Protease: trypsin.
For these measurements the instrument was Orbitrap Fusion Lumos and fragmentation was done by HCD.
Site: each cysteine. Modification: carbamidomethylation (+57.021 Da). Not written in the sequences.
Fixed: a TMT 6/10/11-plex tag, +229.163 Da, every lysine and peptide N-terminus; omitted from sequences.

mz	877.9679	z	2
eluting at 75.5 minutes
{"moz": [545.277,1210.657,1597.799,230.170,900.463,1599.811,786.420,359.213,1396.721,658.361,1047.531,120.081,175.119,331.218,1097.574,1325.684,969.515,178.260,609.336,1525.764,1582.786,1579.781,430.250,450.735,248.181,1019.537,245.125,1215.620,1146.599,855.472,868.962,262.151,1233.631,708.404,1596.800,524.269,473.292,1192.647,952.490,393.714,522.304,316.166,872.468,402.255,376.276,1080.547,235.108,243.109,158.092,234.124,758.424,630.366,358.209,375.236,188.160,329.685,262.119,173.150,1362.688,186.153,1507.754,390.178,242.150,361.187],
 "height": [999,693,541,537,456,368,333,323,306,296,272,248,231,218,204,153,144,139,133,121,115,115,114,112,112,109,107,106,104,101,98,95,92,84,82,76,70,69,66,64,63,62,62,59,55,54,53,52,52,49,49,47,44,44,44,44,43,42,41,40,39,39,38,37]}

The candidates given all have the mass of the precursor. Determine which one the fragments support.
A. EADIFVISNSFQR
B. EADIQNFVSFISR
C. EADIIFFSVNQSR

B

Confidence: high, 99%
Fragment assignments:
175.119: y1+
262.151: y2+
375.236: y3+
522.304: y4+
609.336: y5+
708.404: y6+
855.472: y7+
969.515: y8+
1097.574: y9+
1210.657: y10+
1325.684: y11+
1396.721: y12+
359.213: b1+
430.250: b2+
545.277: b3+
658.361: b4+
786.420: b5+
900.463: b6+
1047.531: b7+
1146.599: b8+
1233.631: b9+
158.092: y1-NH3+
245.125: y2-NH3+
358.209: y3-NH3+
952.490: y8-NH3+
1080.547: y9-NH3+
1192.647: y10-H2O+
1215.620: b9-H2O+
1362.688: b10-H2O+
331.218: a1+
402.255: a2+
630.366: a4+
758.424: a5+
872.468: a6+
1019.537: a7+
868.962: prec-H2O++
234.124: internal NF-CO
235.108: internal SF
242.150: internal IQ
243.109: internal QN
262.119: internal NF
361.187: internal NFV
390.178: internal QNF
120.081: imm F
230.170: cleaved tag